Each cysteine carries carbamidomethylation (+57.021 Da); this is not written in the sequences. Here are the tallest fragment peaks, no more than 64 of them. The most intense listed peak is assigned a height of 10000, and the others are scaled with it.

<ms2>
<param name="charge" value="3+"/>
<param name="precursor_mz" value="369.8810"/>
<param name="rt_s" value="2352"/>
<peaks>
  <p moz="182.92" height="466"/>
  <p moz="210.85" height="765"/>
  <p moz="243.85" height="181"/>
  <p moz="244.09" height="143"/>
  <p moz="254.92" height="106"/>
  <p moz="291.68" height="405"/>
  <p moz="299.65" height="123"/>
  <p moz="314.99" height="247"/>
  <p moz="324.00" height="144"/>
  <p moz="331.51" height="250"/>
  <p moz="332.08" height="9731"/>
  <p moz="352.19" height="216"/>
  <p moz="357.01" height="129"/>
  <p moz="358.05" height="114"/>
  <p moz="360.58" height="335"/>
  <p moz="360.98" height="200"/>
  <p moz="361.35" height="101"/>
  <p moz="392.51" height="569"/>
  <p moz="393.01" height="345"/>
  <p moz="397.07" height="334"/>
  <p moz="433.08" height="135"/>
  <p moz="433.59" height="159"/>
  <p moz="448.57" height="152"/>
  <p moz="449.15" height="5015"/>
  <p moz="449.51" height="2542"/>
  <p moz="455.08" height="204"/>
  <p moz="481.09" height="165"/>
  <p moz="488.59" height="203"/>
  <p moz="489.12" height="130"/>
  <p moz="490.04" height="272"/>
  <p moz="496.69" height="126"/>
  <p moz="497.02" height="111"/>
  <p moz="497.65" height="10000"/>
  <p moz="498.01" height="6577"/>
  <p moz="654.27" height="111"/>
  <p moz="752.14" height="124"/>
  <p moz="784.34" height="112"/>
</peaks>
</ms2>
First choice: LPLANFHAPK - very high, 99%
Mods: none; Calculated mass: 1106.6237 Da; Measured neutral mass: 1106.621 Da
Fragment matches: 182.92: a2, 210.85: b2, 314.99: y3, 332.08: y9(3+), 392.51: y7(2+), 397.07: b7(2+), 449.15: y8(2+), 497.65: y9(2+)

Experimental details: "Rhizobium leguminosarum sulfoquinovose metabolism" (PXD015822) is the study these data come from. The biological source of the sample is Rhizobium cf. leguminosarum. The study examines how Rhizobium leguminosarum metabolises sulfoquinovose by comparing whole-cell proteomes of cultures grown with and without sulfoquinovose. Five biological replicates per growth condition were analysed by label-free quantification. Protease: trypsin. Spectra were recorded on LTQ Orbitrap Elite using CID fragmentation. The fragment scans are low resolution (about ±0.5 m/z).